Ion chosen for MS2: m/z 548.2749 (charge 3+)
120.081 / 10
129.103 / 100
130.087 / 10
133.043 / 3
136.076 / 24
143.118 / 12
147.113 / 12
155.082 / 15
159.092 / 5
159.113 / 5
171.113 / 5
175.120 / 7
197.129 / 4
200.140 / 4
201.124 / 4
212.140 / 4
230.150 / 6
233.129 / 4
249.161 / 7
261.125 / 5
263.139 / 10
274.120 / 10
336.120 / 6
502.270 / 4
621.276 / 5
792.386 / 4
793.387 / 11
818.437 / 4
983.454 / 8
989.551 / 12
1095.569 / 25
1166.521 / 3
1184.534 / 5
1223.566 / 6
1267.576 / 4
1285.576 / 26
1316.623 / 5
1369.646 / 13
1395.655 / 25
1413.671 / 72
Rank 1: TKPYIQVDIGGGQTK and a calcium ion in place of two protons (+37.947 Da), position not fixed by the fragments
Confidence in the match: tentative, 40%
Precursor neutral mass: 1641.803 Da
Annotation: {"y1": 147.113, "y12": 1316.623, "y13": 1413.671, "b2": 230.150, "b8": 983.454, "b13": 1395.655, "y1-H2O": 129.103, "y1-NH3": 130.087, "b2-H2O": 212.140, "int(PYIQ)": 502.270, "imm Y": 136.076}

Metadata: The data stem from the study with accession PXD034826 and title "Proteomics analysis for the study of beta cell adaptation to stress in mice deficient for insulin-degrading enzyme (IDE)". The sample comes from Mus musculus. Cleavage enzyme: trypsin. The instrument used was timsTOF. Peaks come from MaxQuant's processed lists, in which most multiply charged fragments are given as 1+.